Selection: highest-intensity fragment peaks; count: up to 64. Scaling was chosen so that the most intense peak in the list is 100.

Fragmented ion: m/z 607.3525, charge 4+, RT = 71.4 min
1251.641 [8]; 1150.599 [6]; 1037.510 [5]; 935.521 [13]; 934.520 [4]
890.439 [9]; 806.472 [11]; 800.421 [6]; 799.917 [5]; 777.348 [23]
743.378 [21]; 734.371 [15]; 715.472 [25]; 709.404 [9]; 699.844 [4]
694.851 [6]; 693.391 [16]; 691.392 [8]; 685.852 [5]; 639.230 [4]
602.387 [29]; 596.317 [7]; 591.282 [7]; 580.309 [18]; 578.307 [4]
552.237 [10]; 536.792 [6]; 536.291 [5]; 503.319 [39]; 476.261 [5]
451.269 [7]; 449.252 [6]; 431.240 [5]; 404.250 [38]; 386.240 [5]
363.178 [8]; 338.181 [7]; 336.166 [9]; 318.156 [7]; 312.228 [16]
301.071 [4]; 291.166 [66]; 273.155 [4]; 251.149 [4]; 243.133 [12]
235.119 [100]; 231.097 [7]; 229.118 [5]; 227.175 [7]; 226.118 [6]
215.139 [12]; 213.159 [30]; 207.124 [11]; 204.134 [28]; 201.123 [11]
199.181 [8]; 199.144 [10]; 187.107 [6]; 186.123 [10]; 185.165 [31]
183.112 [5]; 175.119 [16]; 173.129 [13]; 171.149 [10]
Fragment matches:
235.119	b2
291.166	y3
503.319	y5
404.250	y4
185.165	int(LV-CO)
213.159	int(LV)
602.387	y6
204.134	y2
715.472	y7
743.378	b13++
312.228	int(LVV)
734.371	b13-H2O++
173.129	int(LS-CO)
215.139	int(TI)
207.124	a2
201.123	int(LS)
199.144	int(VV)
171.149	int(VV-CO)
186.123	y2-H2O
709.404	b6
336.166	b3
691.392	b6-H2O
363.178	int(PQH)
199.181	int(LI-CO)
227.175	int(LI)
596.317	b5
318.156	b3-H2O
226.118	int(PQ)
187.107	y2-NH3
800.421	b14++ 13C
536.792	b9++ 13C
449.252	b4
799.917	b14++
229.118	int(ID)
431.240	b4-H2O
386.240	y4-H2O
536.291	b9++
476.261	int(LPQH)
183.112	int(LS-H2O)
273.155	y3-H2O
934.520	b8
251.149	int(HI)
578.307	b5-H2O
Suggested sequence: PHTIFLPQHIDADLILVVLSGK
Probability correct: 99%
Mods: none; Chemical formula: C114H184N28O30; Precursor error: +3.1 ppm; Explained intensity: 77%; Observed mass: 2425.381 Da

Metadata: Proteolysis was carried out with trypsin. These are HCD spectra.